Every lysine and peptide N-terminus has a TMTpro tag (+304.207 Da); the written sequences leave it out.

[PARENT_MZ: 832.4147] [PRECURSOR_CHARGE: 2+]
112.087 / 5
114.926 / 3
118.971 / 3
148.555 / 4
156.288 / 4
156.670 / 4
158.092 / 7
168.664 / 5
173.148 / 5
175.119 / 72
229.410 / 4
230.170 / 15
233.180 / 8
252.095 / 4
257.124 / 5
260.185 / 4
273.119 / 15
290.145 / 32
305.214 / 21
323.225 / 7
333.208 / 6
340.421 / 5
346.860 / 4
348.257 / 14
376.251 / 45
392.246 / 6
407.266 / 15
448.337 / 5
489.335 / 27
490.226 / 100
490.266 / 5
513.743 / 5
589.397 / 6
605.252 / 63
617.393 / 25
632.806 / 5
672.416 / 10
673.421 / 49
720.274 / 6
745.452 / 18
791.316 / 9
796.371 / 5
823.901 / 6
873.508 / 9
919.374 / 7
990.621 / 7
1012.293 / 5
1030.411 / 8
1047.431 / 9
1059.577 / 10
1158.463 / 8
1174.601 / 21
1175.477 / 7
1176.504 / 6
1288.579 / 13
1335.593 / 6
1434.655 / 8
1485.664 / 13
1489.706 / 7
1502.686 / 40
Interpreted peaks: 112.087 (R-NH3 immonium) | 158.092 (y1-NH3) | 175.119 (y1) | 257.124 (int(QQ)) | 273.119 (y2-NH3) | 290.145 (y2) | 305.214 (whole tag) | 348.257 (a1) | 376.251 (b1) | 489.335 (b2) | 490.226 (y4) | 589.397 (a3) | 605.252 (y5) | 617.393 (b3) | 720.274 (y6) | 745.452 (b4) | 791.316 (y7) | 823.901 (prec-NH3++) | 873.508 (b5) | 919.374 (y8) | 1030.411 (y9-NH3) | 1047.431 (y9) | 1059.577 (b7) | 1158.463 (y10-NH3) | 1174.601 (b8) | 1288.579 (y11) | 1489.706 (b11)
Likeliest peptide: ALQQQADDAEDR, 0.99
PTMs: only the fixed ones
Calculated monoisotopic mass: 1662.8134 Da
Share of listed intensity explained: 67%
Cleavages seen: 10 of 11
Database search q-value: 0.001
Species: Mus musculus
Termini: one end was not made by the enzyme
Order not fixed by the main ion series: A9-E10

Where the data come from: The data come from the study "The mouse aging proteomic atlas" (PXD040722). Sample from Mus musculus. Experimental condition: strain: C57BL/6J; genotype: wild type; mixed in run: ages 6, 15, 24 and 30 months. Proteins were digested with trypsin. Source instrument: Orbitrap Fusion Lumos.